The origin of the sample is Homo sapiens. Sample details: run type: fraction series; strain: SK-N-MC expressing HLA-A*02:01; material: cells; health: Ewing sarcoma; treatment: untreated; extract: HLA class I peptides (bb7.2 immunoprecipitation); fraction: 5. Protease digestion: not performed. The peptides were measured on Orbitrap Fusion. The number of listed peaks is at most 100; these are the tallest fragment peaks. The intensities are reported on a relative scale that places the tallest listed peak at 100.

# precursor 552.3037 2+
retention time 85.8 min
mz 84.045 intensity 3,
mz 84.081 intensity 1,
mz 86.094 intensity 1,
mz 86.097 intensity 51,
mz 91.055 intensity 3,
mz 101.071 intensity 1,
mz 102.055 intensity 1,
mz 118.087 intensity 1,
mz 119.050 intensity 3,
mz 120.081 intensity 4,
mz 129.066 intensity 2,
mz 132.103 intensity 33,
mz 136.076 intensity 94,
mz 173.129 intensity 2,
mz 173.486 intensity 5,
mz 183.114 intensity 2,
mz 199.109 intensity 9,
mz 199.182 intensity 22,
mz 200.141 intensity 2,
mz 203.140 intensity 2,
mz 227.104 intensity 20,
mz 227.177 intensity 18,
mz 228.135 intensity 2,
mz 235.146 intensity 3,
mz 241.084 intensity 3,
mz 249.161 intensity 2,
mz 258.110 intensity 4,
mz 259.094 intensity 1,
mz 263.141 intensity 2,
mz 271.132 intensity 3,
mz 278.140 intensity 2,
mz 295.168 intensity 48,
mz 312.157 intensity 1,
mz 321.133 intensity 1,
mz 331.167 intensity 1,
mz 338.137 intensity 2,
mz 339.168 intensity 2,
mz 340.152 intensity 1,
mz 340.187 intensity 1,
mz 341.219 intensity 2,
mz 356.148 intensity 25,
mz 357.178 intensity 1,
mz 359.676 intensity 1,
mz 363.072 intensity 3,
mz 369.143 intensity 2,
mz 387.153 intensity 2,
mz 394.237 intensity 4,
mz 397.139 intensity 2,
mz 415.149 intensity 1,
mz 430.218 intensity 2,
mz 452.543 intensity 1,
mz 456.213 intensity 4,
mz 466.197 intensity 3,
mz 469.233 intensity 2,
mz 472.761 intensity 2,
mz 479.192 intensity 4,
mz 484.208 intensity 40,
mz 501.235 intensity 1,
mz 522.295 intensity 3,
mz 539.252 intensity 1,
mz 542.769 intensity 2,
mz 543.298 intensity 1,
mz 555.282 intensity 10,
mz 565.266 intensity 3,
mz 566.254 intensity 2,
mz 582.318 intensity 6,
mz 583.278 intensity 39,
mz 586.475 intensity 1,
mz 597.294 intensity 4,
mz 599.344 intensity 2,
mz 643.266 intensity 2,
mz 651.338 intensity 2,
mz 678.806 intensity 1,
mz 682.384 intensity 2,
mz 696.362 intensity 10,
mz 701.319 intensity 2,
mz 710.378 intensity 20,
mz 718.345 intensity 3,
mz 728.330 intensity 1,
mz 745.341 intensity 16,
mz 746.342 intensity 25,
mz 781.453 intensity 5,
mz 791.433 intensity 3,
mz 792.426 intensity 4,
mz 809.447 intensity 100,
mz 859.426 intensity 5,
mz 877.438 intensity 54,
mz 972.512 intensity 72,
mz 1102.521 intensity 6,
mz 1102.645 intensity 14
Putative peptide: LLPEEQVYL - 99%
Modifications: none
Chemical formula: C52H82N10O16
Explained intensity: 84%
Backbone bonds with an ion: 6 of 8
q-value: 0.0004
Protein match: E3 ubiquitin-protein ligase UBR5 (UBR5, O95071)
Location: 1363-1371
Species: Homo sapiens
Residues whose order the peaks leave open: P3-E4
Ion assignments:
- 132.103: y1+
- 295.168: y2+
- 394.237: y3+
- 522.295: y4+
- 651.338: y5+
- 877.438: y7+
- 227.177: b2+
- 582.318: b5+
- 710.378: b6+
- 809.447: b7+
- 972.512: b8+
- 859.426: y7-H2O+
- 791.433: b7-H2O+
- 792.426: b7-NH3+
- 199.182: a2+
- 682.384: a6+
- 781.453: a7+
- 543.298: parent-H2O++
- 199.109: internal PE-CO
- 200.141: internal QV-CO
- 227.104: internal PE
- 228.135: internal QV
- 235.146: internal VY-CO
- 241.084: internal EE-H2O
- 258.110: internal EQ
- 259.094: internal EE
- 263.141: internal VY
- 338.137: internal PEE-H2O
- 339.168: internal EQV-H2O
- 340.187: internal LPE
- 356.148: internal PEE
- 357.178: internal EQV
- 369.143: internal EEQ-H2O
- 387.153: internal EEQ
- 469.233: internal LPEE
- 484.208: internal PEEQ
- 583.278: internal PEEQV
- 746.342: internal PEEQVY
- 84.045: immonium E-H2O
- 86.097: immonium L/I
- 101.071: immonium Q
- 102.055: immonium E
- 136.076: immonium Y